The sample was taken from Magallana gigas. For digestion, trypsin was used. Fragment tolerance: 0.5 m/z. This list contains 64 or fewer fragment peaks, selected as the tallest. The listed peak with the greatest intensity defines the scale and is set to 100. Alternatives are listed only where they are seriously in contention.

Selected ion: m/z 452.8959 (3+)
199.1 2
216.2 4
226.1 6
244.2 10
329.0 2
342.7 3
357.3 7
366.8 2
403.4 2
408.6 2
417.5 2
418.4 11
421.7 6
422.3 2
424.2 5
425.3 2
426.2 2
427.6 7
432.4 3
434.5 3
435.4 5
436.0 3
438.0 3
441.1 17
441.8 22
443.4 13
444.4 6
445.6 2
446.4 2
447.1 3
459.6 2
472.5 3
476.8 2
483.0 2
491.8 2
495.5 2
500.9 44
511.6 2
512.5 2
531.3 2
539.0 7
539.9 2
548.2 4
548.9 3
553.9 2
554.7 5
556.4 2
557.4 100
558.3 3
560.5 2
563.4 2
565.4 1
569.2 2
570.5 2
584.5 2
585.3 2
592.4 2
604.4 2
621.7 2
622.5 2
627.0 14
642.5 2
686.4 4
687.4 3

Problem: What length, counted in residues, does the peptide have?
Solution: Length: 13 residues.

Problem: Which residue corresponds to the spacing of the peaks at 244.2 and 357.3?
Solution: Observed difference: 113.1. Matching residue: leucine or isoleucine (L/I). Residue mass: 113.1.

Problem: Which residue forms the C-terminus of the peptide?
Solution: K, lysine.

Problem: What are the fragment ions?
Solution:
m/z 500.9: y10++
m/z 244.2: b2+
m/z 357.3: b3+
m/z 557.4: y5+ or y11++

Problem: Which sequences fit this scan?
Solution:
- NELGTTALHDASK [95%]